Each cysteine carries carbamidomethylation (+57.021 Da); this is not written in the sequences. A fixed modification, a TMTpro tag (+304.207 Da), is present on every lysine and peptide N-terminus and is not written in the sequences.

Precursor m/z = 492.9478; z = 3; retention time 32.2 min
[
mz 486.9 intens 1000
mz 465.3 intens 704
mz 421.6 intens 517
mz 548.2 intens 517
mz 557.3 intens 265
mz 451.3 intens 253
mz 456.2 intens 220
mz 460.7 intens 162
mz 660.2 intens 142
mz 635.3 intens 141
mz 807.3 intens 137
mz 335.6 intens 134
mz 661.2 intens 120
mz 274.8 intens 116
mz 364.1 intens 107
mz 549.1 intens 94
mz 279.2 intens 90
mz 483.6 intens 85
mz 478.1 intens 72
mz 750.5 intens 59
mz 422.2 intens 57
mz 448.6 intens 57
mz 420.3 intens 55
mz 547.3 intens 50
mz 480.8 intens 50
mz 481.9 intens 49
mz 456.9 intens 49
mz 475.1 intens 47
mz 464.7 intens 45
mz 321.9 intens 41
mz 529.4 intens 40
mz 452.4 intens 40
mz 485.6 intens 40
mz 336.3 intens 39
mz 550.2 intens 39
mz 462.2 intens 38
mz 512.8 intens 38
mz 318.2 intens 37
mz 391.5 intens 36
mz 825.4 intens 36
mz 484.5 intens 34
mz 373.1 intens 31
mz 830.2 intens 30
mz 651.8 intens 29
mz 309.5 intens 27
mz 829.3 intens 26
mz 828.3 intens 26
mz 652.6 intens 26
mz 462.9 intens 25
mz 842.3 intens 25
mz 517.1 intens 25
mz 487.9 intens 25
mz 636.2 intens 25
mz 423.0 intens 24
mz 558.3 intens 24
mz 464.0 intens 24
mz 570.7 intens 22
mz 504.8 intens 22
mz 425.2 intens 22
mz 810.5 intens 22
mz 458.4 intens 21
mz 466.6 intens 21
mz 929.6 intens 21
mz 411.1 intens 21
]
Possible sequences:
  DHLGDSPK (near certain)
Modifications: only the fixed ones
Formula: C52[13C]14H107N13[15N]4O20
Mass error: -0.9 ppm
Explained intensity: 73%
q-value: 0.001
From protein: NADH-ubiquinone oxidoreductase 75 kDa subunit, mitochondrial (NDUFS1, P28331)
Organism: Homo sapiens
Termini: one end was not made by the enzyme
Identified fragments: 451.3 = y1+ | 548.2 = y2+ | 274.8 = y2++ | 635.3 = y3+ | 750.5 = y4+ | 807.3 = y5+ | 460.7 = y6++ | 420.3 = b1+ | 557.3 = b2+ | 279.2 = b2++ | 335.6 = b3++ | 364.1 = b4++ | 842.3 = b5+ | 421.6 = b5++ | 929.6 = b6+ | 465.3 = b6++ | 456.2 = b6-H2O++ | 486.9 = prec-H2O+++ | 452.4 = y1+ iso1 | 549.1 = y2+ iso1 | 558.3 = b2+ iso1 | 636.2 = y3+ iso1

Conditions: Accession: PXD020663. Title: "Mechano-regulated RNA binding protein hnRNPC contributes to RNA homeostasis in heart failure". Species: Homo sapiens. The study asks how extracellular matrix remodelling in heart failure changes the RNA-binding protein hnRNPC, its localisation to the sarcomeric Z-disk, and alternative splicing. The proteomics part uses hnRNPC immunoprecipitation and TMT-labelled quantitative proteomics. Enzymatic digestion was performed using trypsin. Instrument = Orbitrap Fusion Lumos; fragmentation = CID. Expect fragment mass errors of up to 0.5 m/z.